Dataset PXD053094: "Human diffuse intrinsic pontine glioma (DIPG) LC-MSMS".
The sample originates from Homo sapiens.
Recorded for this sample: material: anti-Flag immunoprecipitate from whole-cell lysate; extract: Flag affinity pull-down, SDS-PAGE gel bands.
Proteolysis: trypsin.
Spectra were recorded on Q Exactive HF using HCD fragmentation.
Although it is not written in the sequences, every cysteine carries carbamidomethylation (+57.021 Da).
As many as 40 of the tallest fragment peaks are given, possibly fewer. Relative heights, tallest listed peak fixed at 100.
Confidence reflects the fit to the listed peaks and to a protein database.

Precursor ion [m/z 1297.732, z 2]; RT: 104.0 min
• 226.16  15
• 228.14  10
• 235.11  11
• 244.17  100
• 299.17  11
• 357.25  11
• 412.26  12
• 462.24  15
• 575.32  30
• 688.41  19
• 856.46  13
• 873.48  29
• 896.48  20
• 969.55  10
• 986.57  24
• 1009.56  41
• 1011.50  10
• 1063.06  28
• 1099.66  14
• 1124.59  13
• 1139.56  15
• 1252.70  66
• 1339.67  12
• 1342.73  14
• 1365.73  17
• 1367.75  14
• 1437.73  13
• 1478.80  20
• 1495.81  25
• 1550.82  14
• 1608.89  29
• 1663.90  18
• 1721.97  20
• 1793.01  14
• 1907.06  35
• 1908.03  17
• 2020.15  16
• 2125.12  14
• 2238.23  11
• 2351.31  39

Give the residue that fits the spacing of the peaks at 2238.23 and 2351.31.
Between the peaks lies a gap of 113.08, matching leucine or isoleucine (L/I), for which the residue mass is 113.08.

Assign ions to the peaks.
244.17 y2 +PK, 357.25 y3 +I, 1367.75 y12, 1495.81 y13 +Q, 1608.89 y14 +I, 1721.97 y15 +L, 1793.01 y16 +A, 1907.06 y17 +N, 2020.15 y18 +I, 235.11 b2 +YA, 462.24 b4 +VQ, 575.32 b5 +L, 688.41 b6 +I, 873.48 b8 +NA, 986.57 b9 +L, 1099.66 b10 +I, 1342.73 b12 +QD, 2125.12 b19, 1063.06 b19^2, 2238.23 b20 +L, 2351.31 b21 +I, 226.16 y2-18, 856.46 b8-17, 969.55 b9-17, 228.14 VQ internal, 299.17 AVQ internal, 412.26 AVQL internal

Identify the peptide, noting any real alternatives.
1. YAVQLINALIQDPAKELEDLIPK (almost certain)

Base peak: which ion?
What appears at m/z 244.17 is y2, namely the last 2 residues (PK), charge 1+.

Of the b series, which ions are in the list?
b2, b4, b5, b6, b8, b9, b10, b12, b19, b20 and b21.

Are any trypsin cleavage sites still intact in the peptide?
1 in total, after K15.